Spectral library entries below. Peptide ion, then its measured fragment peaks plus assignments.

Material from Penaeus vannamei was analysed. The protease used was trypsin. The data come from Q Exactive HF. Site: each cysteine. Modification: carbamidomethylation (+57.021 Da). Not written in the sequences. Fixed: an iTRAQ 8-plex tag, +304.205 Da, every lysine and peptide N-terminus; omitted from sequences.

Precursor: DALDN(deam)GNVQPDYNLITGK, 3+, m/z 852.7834
(101.071,16%) Q immonium;(110.072,31%);(136.076,49%) Y immonium;
(139.086,18%);(141.093,17%);(143.101,23%);
(145.099,24%);(147.110,21%);(149.116,20%);
(157.097,15%);(163.111,16%);(175.119,43%);
(185.093,13%);(187.144,18%);(201.182,55%);
(203.184,32%);(205.190,32%);(213.087,39%);
(219.193,44%);(221.194,31%);(223.201,37%);
(227.101,14%);(245.113,60%);(253.079,25%);
(305.208,34%);(323.217,16%);(376.152,17%);
(376.247,76%);(404.277,13%);(420.234,36%) b1+;
(451.313,40%) y1+;(490.193,40%) int(PDYN);(491.274,21%) b2+;
(496.268,15%);(508.335,54%) y2+;(552.771,20%);
(562.326,20%);(603.274,30%) int(PDYNL);(604.365,31%) b3+;
(609.383,100%) y3+;(712.403,17%);(713.408,27%);
(719.384,52%) b4+;(722.469,57%) y4+;(740.346,15%);
(741.349,22%);(834.407,29%) b5+;(843.456,18%);
(854.436,13%);(991.530,24%);(1005.474,56%) b7+;
(1028.514,24%);(1104.549,36%) b8+;(1141.605,13%);
(1142.594,21%);(1232.599,66%) b9+;(1324.735,25%) y9+;
(1327.672,19%);(1328.679,34%);(1329.665,15%) b10+;
(1398.710,23%);(1399.711,78%);(1485.736,17%);
(1561.794,13%)
Estimated probability: 98%